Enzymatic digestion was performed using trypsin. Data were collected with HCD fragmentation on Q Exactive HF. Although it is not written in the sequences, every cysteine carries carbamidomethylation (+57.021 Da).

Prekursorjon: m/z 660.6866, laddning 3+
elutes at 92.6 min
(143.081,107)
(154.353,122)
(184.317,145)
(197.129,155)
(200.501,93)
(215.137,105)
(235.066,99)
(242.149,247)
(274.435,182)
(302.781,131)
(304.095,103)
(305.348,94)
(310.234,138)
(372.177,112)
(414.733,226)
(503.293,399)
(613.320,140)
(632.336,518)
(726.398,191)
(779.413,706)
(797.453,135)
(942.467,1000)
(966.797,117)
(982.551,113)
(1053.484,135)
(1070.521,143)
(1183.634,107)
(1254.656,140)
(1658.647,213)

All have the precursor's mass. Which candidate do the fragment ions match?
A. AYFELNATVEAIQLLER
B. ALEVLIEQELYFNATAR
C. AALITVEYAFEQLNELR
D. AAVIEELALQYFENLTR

Answer: D, AAVIEELALQYFENLTR.

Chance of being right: 0.99
Fragment ions: y4 503.293; y5 +E 632.336; y6 +F 779.413; y7 +Y 942.467; y8 +Q 1070.521; y9 +L 1183.634; y10 +A 1254.656; b2 +AA 143.081; b3 +V 242.149; b6 +IEE 613.320; b7 +L 726.398; b8 +A 797.453; y8-17 1053.484; internal LT-18 197.129; internal LT 215.137; internal IEE 372.177